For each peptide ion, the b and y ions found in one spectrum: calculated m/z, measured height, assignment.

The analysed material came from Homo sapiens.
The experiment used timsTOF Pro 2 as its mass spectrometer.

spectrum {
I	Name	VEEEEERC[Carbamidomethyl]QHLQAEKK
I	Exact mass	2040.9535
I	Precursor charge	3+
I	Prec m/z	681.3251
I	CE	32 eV
#m/z|intensidade|atribuição
229.118|370|b2
275.208|383|y2
358.161|266|b3
404.250|292|y3
475.287|266|y4
487.203|403|b4
603.346|201|y5
616.246|279|b5
649.343|370|y10++
663.773|442|b10++
713.865|565|y11++
716.430|65|y6
745.289|312|b6
778.386|247|y12++
784.344|305|b12++
819.862|396|b13++
842.907|312|y13++
853.489|357|y7
884.384|65|b14++
907.429|65|y14++
948.431|195|b15++
971.950|1000|y15++
1189.479|149|b9
1326.538|247|b10
}

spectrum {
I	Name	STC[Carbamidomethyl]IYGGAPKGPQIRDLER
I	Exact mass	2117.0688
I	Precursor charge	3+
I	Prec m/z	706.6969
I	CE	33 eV
#m/z|intensidade|atribuição
349.118|596|b3
462.202|674|b4
625.265|663|b5
654.873|708|y11++
718.902|281|y13++
747.413|416|y14++
828.944|775|y15++
885.487|1000|y16++
965.502|584|y17++
}

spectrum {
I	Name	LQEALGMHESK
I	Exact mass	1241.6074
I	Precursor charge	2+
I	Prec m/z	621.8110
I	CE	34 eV
#m/z|intensidade|atribuição
234.145|1000|y2
242.150|491|b2
371.193|491|b3
500.246|236|y4
631.287|200|y5
688.308|455|y6
1001.472|818|y9
1096.509|509|b10
}

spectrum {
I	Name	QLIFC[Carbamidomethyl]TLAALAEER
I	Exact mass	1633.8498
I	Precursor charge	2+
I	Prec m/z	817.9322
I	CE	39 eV
#m/z|intensidade|atribuição
242.150|877|b2
304.162|769|y2
355.234|584|b3
433.204|154|y3
502.302|369|b4
504.241|815|y4
617.325|169|y5
662.333|400|b5
688.362|815|y6
759.400|954|y7
763.381|154|b6
872.484|154|y8
973.531|1000|y9
1018.539|815|b9
1133.562|708|y10
1280.630|646|y11
1393.714|723|y12
}

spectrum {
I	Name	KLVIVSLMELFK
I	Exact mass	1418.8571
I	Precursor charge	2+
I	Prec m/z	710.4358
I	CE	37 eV
#m/z|intensidade|atribuição
294.181|523|y2
341.255|886|b3
454.339|977|b4
553.407|341|b5
640.439|250|b6
667.348|273|y5
753.523|227|b7
867.464|477|y7
966.533|295|y8
1013.606|227|b9
1079.617|1000|y9
1178.685|841|y10
1291.769|250|y11
}

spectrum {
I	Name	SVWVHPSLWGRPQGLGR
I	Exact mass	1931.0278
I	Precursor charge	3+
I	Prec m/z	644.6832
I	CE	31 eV
#m/z|intensidade|atribuição
373.187|337|b3
609.314|302|b5
613.841|546|y11++
627.357|523|y6
662.368|302|y12++
730.897|1000|y13++
780.431|640|y14++
873.471|640|y15++
}

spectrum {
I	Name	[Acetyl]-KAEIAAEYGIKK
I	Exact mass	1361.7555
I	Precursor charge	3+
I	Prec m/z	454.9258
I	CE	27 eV
#m/z|intensidade|atribuição
275.208|111|y2
304.692|241|y5++
440.250|269|y8++
445.313|1000|y4
608.377|787|y5
808.456|204|y7
879.493|93|y8
}